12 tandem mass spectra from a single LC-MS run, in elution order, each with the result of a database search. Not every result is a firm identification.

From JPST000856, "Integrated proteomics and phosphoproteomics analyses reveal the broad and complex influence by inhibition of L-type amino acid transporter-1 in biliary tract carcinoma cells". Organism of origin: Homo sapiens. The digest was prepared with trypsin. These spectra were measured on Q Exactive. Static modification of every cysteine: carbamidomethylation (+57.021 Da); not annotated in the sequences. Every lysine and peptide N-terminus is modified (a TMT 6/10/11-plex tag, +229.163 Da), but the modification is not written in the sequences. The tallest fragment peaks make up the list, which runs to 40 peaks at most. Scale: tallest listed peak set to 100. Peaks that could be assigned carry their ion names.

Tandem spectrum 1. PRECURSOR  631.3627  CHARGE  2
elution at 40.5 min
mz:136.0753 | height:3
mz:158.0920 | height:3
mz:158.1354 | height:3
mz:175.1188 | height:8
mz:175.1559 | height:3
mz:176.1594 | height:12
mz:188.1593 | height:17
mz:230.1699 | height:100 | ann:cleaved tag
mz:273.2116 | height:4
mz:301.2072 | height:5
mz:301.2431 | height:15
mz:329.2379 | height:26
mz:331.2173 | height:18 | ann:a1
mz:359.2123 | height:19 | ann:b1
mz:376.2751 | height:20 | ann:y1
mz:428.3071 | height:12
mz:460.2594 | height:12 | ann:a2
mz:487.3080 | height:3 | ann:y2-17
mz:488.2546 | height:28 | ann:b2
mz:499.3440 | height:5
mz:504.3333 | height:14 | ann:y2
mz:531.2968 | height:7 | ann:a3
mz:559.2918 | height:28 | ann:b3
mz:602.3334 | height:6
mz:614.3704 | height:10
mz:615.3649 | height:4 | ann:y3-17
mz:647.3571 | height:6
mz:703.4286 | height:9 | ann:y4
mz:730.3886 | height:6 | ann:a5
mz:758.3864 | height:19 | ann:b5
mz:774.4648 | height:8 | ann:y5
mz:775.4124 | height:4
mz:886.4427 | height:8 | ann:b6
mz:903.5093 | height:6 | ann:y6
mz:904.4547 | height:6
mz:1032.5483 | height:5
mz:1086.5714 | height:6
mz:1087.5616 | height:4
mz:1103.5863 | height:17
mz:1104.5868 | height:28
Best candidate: EEAAQQK
ID confidence: secure
Elemental formula: C48[13C]8H94N12[15N]2O18
Bonds covered: 5 of 6

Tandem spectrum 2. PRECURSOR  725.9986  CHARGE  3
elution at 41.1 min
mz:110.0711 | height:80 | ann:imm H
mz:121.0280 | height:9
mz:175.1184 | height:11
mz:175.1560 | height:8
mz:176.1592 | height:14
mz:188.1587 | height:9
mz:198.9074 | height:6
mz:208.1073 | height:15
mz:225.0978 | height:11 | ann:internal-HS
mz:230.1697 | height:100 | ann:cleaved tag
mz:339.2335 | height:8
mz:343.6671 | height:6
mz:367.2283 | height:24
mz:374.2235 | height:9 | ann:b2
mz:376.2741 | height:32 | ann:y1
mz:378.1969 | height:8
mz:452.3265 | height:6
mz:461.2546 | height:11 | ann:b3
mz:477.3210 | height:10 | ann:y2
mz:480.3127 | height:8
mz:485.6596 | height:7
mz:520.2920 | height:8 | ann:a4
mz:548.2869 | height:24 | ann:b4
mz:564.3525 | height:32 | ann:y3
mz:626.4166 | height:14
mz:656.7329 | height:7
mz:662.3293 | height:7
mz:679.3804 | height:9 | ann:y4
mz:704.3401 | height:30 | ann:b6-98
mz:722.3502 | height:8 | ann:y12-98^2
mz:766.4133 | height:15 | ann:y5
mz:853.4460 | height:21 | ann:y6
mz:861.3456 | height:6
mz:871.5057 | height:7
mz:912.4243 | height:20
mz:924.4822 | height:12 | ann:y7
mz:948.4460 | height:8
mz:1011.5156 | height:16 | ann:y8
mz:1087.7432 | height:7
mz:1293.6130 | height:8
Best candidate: GSSSSS(ph)PEHSASSDSTK
ID confidence: uncertain
Next best: GSSSSSPEHS(ph)ASSDSTK [uncertain]

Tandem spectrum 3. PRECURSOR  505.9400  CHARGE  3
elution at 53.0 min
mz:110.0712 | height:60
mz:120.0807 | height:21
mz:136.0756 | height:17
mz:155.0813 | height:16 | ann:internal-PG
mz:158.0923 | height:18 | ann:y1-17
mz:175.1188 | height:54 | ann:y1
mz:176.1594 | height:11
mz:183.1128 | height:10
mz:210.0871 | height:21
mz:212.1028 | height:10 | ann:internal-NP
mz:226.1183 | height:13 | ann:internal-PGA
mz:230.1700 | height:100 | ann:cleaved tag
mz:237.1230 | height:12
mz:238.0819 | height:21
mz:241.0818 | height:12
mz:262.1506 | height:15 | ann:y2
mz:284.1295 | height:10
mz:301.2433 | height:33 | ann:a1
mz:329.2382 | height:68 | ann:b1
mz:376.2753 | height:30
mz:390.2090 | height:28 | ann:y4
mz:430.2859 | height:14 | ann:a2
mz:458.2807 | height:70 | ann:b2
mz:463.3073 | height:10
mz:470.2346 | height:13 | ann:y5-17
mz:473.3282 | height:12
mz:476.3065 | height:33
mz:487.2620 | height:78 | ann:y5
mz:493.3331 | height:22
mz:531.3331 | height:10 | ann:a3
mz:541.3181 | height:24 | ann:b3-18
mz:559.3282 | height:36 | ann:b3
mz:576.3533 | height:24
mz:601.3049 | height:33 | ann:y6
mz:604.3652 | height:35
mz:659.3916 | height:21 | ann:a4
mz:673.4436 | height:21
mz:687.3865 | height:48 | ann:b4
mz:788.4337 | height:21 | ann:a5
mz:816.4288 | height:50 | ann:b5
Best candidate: VETQEVNPGASR
ID confidence: probable
Elemental formula: C60[13C]4H107N18[15N]O23
Bonds covered: 10 of 11

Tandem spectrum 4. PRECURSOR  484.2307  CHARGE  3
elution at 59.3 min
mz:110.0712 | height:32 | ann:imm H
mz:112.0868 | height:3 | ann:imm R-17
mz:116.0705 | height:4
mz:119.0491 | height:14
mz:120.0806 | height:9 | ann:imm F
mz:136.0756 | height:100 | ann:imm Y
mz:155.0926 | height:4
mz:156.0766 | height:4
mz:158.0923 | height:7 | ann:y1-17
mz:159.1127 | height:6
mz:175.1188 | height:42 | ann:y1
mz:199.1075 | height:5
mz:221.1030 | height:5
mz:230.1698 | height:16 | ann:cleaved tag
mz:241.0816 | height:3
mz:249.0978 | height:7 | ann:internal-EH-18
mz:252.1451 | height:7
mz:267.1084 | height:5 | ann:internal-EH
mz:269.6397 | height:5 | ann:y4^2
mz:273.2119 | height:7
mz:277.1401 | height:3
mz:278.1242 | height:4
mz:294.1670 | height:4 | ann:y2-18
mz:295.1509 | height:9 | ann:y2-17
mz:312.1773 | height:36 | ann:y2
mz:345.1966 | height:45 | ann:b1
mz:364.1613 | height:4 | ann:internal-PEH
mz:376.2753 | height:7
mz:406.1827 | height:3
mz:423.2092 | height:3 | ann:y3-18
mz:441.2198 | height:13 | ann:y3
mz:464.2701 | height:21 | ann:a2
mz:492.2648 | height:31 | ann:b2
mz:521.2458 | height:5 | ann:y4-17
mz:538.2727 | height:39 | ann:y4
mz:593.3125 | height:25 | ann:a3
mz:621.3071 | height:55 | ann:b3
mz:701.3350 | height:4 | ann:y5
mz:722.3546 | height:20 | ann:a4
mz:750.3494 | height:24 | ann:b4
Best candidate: DFEEYPEHR
ID confidence: secure
Elemental formula: C62[13C]4H92N15[15N]O21
Bonds covered: 8 of 8

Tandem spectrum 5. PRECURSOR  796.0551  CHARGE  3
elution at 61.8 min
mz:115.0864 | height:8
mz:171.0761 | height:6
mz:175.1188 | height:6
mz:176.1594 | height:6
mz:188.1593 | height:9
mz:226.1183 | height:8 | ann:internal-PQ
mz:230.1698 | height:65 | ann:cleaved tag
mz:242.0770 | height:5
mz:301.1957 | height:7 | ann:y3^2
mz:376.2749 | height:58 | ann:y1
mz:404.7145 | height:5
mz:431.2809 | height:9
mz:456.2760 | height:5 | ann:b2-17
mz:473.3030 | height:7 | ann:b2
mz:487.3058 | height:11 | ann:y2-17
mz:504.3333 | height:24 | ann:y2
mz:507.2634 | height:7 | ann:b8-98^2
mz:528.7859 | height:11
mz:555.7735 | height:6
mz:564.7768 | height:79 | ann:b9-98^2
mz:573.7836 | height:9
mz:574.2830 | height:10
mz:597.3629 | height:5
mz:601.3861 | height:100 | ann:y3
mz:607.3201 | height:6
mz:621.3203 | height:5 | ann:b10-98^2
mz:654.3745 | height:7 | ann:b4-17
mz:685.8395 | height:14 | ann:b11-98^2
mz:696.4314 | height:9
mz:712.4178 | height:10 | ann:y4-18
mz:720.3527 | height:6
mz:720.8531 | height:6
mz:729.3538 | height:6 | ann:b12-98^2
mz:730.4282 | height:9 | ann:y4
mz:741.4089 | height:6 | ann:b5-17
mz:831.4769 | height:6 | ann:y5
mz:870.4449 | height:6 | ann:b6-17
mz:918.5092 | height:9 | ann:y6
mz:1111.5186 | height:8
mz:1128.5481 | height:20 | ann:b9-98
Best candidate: SRPTSEGS(ph)DIESTEPQK
ID confidence: probable
Next best: SRPTS(ph)EGSDIESTEPQK [outside chance]
Elemental formula: C90[13C]8H163N24[15N]2O40P
Bonds covered: 7 of 16

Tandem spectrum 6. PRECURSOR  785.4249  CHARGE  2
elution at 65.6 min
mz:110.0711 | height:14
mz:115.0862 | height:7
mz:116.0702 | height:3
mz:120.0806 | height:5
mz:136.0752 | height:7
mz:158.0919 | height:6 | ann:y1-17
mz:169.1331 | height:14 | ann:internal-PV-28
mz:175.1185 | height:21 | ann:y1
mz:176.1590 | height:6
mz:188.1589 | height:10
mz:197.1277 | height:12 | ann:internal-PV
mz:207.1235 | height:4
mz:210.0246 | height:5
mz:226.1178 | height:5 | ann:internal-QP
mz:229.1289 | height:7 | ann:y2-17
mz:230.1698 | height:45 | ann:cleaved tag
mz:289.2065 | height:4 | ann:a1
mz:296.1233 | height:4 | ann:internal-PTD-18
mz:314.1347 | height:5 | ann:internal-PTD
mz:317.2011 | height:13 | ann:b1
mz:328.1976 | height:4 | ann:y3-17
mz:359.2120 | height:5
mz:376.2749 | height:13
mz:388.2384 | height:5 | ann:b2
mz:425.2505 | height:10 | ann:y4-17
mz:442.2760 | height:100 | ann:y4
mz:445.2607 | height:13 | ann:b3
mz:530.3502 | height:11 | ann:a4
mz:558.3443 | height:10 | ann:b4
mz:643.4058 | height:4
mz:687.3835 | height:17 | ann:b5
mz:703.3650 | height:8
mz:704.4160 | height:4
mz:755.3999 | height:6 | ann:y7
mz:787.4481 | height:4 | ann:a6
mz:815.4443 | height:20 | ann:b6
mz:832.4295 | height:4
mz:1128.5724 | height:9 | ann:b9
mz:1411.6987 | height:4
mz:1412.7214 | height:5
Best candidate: SAGLEQPTDPVAR
ID confidence: secure
Elemental formula: C64[13C]4H113N18[15N]O23
Bonds covered: 8 of 12

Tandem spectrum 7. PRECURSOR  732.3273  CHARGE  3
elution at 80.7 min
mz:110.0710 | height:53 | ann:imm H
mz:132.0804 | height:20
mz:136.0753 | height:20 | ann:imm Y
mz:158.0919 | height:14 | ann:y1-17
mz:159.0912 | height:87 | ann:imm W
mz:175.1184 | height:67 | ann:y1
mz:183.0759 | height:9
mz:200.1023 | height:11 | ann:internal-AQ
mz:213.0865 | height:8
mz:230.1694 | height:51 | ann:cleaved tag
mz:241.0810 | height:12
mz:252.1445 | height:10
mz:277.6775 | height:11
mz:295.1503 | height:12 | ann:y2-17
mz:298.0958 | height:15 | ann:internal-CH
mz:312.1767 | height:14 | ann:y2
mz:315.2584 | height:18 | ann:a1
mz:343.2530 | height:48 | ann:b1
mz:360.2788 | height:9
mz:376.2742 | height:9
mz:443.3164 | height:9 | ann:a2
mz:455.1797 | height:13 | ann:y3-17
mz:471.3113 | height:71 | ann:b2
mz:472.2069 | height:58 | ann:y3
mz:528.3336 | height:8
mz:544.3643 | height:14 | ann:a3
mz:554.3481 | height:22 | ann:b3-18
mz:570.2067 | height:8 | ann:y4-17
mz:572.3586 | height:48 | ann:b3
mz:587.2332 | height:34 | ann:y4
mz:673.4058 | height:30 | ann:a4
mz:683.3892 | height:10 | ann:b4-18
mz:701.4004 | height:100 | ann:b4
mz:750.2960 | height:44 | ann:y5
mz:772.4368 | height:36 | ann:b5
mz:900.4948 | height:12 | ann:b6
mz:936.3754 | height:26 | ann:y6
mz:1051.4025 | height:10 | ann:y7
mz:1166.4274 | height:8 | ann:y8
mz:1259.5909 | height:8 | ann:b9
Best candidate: LQTEAQEDDWYDCHR
ID confidence: secure
Elemental formula: C90[13C]4H136N25[15N]O33S
Bonds covered: 14 of 14

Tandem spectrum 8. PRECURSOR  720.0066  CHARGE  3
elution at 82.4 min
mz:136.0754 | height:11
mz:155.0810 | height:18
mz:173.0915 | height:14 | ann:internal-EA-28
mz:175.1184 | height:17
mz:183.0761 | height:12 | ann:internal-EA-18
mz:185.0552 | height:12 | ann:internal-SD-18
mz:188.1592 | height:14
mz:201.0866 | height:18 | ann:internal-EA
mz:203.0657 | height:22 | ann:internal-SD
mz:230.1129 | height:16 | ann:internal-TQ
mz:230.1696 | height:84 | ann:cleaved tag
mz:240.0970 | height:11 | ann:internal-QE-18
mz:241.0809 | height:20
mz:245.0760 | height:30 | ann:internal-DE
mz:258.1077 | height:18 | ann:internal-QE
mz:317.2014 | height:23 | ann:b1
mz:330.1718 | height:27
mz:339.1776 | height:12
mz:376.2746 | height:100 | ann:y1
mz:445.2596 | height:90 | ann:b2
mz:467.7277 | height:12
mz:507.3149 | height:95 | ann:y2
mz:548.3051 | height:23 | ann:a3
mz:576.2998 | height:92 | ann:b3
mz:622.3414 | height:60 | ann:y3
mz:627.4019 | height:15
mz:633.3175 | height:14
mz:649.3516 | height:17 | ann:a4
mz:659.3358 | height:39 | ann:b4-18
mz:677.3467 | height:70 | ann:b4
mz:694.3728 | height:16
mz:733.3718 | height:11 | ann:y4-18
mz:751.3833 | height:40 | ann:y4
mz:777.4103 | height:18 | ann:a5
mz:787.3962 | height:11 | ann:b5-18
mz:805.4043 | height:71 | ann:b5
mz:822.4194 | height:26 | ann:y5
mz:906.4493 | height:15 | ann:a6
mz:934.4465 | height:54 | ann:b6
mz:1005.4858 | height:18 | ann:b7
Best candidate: SQMTQEASDEAEDMK
ID confidence: secure
Elemental formula: C81[13C]8H146N20[15N]2O35S2
Bonds covered: 12 of 14

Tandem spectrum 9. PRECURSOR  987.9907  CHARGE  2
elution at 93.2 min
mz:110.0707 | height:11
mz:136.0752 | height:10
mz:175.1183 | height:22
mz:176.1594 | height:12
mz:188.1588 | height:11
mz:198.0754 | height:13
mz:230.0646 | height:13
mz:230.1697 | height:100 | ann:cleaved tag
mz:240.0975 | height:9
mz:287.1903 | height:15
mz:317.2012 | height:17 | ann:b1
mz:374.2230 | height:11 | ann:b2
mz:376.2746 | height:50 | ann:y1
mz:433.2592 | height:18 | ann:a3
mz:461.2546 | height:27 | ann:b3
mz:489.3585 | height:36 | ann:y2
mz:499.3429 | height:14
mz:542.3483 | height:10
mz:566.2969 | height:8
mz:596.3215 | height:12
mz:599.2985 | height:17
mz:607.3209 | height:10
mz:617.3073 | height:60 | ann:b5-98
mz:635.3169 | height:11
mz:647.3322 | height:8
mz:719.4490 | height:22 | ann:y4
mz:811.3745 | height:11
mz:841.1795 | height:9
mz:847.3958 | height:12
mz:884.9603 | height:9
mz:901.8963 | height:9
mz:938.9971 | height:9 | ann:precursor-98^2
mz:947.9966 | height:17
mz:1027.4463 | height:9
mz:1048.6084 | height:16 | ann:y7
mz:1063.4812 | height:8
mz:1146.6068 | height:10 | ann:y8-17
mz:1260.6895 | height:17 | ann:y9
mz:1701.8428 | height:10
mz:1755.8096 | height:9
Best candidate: SGSSS(ph)PDSEITELK
ID confidence: favoured
Next best: SGSS(ph)SPDSEITELK [outside chance]; SGSSSPDS(ph)EITELK [outside chance]

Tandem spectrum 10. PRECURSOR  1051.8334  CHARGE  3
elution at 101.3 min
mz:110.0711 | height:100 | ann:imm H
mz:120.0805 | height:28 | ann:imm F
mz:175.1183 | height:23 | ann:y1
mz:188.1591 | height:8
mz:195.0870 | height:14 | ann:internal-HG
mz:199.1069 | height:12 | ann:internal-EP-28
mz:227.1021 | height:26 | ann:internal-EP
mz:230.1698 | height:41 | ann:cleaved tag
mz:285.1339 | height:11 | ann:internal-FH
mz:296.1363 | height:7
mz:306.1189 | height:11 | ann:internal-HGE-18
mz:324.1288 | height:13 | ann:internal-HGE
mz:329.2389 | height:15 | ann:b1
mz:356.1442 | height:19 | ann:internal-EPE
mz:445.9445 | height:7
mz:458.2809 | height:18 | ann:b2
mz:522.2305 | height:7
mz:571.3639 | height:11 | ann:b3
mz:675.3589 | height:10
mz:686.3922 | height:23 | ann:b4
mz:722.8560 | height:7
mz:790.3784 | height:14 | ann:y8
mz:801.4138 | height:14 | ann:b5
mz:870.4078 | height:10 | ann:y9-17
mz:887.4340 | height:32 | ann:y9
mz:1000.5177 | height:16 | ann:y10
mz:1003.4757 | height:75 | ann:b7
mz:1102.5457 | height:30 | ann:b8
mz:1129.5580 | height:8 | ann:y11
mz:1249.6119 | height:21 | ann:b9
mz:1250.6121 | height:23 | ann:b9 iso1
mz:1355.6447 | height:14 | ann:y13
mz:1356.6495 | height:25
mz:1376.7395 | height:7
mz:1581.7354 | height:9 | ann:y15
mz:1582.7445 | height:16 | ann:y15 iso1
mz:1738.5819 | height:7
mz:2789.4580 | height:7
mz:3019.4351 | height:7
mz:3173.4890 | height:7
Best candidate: VELDDSDVFHGEPEPEELPGGTGSQQR
ID confidence: secure
Elemental formula: C131[13C]4H206N35[15N]O51
Bonds covered: 15 of 26

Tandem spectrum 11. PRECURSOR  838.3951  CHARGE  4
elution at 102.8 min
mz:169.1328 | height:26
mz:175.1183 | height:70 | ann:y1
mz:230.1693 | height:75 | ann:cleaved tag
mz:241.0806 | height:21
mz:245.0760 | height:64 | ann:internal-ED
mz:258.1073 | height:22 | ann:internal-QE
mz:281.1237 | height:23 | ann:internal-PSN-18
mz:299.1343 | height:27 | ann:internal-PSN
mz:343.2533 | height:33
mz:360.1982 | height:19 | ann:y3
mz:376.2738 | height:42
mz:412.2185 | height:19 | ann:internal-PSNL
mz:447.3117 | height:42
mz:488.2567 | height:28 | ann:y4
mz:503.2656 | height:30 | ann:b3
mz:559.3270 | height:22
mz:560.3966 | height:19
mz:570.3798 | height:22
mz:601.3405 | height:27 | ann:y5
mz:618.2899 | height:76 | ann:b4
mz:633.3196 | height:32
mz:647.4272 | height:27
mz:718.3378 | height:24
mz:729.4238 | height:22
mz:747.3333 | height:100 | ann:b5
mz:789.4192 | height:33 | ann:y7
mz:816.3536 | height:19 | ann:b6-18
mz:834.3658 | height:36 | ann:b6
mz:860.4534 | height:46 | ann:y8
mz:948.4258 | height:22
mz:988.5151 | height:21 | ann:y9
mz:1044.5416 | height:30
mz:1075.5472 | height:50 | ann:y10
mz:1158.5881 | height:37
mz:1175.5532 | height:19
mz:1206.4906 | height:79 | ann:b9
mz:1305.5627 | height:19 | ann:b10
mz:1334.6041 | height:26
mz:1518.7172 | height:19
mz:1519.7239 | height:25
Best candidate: SGEDESQEDVLMDEAPSNLSQASTLQANR
ID confidence: secure
Elemental formula: C132[13C]4H221N38[15N]O57S
Bonds covered: 14 of 28

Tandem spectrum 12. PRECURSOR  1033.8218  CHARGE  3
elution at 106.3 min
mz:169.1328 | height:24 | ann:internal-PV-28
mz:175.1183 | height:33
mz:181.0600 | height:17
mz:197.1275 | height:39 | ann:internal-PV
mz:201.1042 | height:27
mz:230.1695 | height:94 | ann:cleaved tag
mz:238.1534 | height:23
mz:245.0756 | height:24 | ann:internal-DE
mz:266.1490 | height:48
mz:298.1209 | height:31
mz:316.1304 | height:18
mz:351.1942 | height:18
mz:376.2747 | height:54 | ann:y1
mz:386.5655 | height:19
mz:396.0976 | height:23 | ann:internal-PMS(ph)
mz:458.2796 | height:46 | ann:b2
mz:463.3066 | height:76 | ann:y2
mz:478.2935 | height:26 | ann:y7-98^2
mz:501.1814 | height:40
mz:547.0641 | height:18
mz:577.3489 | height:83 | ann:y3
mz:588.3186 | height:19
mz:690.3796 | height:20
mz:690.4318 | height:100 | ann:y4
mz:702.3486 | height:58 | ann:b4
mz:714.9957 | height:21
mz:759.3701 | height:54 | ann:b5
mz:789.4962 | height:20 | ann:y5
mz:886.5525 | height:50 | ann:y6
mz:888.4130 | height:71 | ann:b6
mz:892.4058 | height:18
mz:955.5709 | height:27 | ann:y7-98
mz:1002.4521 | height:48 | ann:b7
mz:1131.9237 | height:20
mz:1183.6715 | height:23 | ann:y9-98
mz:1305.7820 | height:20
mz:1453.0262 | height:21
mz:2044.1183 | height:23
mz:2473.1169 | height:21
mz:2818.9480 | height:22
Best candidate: IDEDGENTQIEDTEPMS(ph)PVLNSK
ID confidence: secure
Elemental formula: C121[13C]8H210N29[15N]2O52PS
Bonds covered: 11 of 22